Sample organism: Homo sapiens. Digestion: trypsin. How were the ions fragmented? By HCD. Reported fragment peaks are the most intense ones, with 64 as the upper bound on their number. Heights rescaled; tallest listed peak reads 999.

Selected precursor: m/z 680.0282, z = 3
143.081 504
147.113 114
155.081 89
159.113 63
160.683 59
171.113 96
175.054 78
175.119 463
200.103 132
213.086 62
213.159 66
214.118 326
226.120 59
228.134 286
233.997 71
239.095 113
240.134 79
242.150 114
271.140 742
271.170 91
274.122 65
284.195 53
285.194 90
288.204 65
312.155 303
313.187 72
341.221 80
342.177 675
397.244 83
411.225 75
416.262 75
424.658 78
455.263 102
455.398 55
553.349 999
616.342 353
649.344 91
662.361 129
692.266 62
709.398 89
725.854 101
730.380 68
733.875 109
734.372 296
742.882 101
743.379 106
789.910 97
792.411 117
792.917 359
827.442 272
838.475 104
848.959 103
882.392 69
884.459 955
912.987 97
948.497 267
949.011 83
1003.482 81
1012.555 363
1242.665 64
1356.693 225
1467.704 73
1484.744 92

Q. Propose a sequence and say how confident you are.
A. [Carbamyl]-VAGALVQNTEKGPNAEQLR
How sure: 0.99

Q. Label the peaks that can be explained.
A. {"b1": 143.081, "int GP": 155.081, "y1": 175.119, "int AGA": 200.103, "int LV": 213.159, "b2": 214.118, "int VQ": 228.134, "int QL": 242.150, "b3": 271.140, "int ALV": 284.195, "y2": 288.204, "int AGAL": 313.187, "int LVQ": 341.221, "b4": 342.177, "y3": 416.262, "b5": 455.263, "y5": 616.342, "y6": 730.380, "y13-H2O++": 733.875, "y13-NH3++": 734.372, "y13++": 742.882, "y13++ 13C": 743.379, "y14++": 792.411, "y7": 827.442, "y15++": 848.959, "y8": 884.459, "y17++": 912.987, "y18++": 948.497, "y9": 1012.555, "y11": 1242.665, "y12": 1356.693, "y13-NH3": 1467.704, "y13": 1484.744}